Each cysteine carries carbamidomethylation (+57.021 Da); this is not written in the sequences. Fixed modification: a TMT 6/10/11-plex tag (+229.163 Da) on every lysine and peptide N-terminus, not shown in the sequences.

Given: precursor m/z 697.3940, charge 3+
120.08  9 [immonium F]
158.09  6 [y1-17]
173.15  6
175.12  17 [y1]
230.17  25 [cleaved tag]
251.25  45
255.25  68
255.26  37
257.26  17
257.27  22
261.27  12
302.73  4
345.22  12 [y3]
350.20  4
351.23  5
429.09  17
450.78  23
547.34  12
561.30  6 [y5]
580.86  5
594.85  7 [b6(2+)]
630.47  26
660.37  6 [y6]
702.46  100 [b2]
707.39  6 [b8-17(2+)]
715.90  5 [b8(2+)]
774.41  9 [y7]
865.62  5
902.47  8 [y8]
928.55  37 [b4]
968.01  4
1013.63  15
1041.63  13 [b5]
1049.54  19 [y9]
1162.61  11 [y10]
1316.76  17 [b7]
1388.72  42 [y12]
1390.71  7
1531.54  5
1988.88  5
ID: KDPELFQNVSEGLR
Posterior probability: 0.99
PTMs: only the fixed ones
Mass error: +1.3 ppm
Share of listed intensity explained: 51%
Bonds covered: 9 of 13
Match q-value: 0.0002
Protein: EH domain-containing protein 1 (A0A3Q2CW28)
Protein's organism: Cyprinodon variegatus

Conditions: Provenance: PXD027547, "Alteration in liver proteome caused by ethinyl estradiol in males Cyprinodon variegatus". The biological material was derived from Cyprinodon variegatus. Recorded for this sample: run type: fraction series; material: liver; sex: male; TMT mix: 5 ethinyl estradiol 100 ng/L pools and 5 solvent control (DMSO) pools; time: 7 days exposure. Cleaved with trypsin. The instrument was LTQ Orbitrap Elite.